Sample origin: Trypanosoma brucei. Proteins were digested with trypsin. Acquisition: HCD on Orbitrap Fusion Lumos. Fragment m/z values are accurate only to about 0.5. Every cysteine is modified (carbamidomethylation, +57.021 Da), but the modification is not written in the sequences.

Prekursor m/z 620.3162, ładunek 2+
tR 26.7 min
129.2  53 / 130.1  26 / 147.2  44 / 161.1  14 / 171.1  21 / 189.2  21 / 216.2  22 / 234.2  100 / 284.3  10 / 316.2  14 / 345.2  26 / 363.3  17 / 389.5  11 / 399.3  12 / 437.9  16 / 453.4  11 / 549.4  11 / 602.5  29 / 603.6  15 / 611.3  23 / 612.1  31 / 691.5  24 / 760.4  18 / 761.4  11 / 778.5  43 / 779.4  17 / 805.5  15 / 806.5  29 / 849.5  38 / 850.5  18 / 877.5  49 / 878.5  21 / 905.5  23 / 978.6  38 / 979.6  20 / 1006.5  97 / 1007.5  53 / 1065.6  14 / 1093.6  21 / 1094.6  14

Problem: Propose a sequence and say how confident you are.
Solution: RLEYESVESK
Match probability: 99%
Next best: none found

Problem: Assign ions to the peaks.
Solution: a1+ at 129.2, y1+ at 147.2, y2-H2O+ at 216.2, y2+ at 234.2, y3-H2O+ at 345.2, y3+ at 363.3, b3+ at 399.3, y5+ at 549.4, parent-H2O++ at 611.3, b5+ at 691.5, b6-H2O+ at 760.4, b6+ at 778.5, b6+ iso1 at 779.4, b7+ at 877.5, b7+ iso1 at 878.5, b8+ at 1006.5, b8+ iso1 at 1007.5, y9-H2O+ or a9+ at 1065.6, b9+ at 1093.6, b9+ iso1 at 1094.6

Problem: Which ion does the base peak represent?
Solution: Ion: y2+. m/z: 234.2. Corresponds to the last 2 residues (SK), charge 1+.